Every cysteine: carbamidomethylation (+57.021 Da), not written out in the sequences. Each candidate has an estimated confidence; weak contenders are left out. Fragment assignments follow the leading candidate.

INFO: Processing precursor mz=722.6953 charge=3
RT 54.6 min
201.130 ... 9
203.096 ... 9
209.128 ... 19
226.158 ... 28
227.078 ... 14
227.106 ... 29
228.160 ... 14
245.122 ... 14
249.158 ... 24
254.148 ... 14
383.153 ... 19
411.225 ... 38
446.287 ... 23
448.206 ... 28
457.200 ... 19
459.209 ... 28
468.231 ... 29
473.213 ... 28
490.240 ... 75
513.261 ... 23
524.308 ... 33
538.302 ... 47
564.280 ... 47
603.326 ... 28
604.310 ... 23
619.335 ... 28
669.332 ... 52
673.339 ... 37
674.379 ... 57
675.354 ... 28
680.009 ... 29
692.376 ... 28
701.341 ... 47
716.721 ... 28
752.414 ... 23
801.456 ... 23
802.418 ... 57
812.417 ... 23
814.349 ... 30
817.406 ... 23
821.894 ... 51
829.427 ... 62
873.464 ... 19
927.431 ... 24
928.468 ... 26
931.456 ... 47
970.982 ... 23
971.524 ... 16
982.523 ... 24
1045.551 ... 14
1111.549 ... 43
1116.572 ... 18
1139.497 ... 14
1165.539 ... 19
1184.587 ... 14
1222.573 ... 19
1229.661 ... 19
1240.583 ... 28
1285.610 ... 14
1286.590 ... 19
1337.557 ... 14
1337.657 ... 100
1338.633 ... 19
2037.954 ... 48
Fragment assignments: 411.225 = y3, 524.308 = y4, 752.414 = y6, 982.523 = y8, 1111.549 = y9, 1240.583 = y10, 1337.657 = y11, 669.332 = y11++, 970.982 = y16++, 2037.954 = y17, 226.158 = b2, 692.376 = b6, 829.427 = b7, 1184.587 = b10, 1285.610 = b11, 821.894 = b14++, 254.148 = y4-NH3++, 1222.573 = y10-H2O, 209.128 = b2-NH3, 674.379 = b6-H2O, 675.354 = b6-NH3, 812.417 = b7-NH3, 459.209 = TELD internal, 564.280 = PGVYF internal, 701.341 = PGVYFH internal
Peptide call: KPGVYFHPEETELDLTYK, firm
Formula: C101H148N22O31 | Calculated mass: 2165.0681 Da | Intensity explained: 48% | Neutral mass: 2165.064 Da

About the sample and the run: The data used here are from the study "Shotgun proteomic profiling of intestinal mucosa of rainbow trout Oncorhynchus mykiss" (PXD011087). Source species: Oncorhynchus mykiss. Experimental condition: material: posterior intestinal mucosa; treatment: Yersinia ruckeri biotype 2 (A7959-11) bath exposure; time: 3 days post exposure; extract: FASP tryptic digest. Enzymatic digestion was performed using trypsin. What were the spectra measured on? TripleTOF 5600.